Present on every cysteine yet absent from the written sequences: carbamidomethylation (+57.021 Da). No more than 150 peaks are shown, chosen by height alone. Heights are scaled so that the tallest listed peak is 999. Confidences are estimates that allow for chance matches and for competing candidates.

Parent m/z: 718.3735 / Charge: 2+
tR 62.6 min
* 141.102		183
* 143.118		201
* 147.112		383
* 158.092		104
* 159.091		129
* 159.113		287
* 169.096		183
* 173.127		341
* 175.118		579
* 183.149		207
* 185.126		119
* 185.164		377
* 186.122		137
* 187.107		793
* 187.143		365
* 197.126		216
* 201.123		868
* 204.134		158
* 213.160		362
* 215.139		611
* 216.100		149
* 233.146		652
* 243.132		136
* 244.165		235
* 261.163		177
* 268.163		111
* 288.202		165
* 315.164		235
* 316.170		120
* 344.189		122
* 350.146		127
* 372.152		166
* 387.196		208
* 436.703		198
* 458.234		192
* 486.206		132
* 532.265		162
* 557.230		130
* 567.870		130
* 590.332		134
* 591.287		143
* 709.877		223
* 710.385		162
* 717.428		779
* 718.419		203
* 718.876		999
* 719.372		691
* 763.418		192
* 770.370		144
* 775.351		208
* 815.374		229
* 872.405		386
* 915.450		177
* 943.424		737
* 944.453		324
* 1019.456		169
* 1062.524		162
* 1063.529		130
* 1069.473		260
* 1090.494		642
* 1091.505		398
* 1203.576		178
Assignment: APFAAHGYGAFLTL
Confidence: confident
Mods: none
Formula: C70H98N16O17
Share of listed intensity explained: 27%
Bonds covered: 8 of 13
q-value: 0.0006
Source protein: Proteasome subunit beta type-2 (PSMB2, P49721)
Protein positions: 127-140
Protein's organism: Homo sapiens
Ion assignments:
ion	m/z
a2	141.102
b2	169.096
y2-H2O	215.139
y2	233.146
b4	387.196
b9++	436.703
b5	458.234
b8	815.374
b9	872.405
b10	943.424
b11	1090.494
b11 iso1	1091.505
b12	1203.576

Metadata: Organism(s): Homo sapiens. The sample: material: spermatozoa; clinical group: healthy normozoospermic fertile. For digestion, trypsin was used. Spectra were acquired on Q Exactive HF.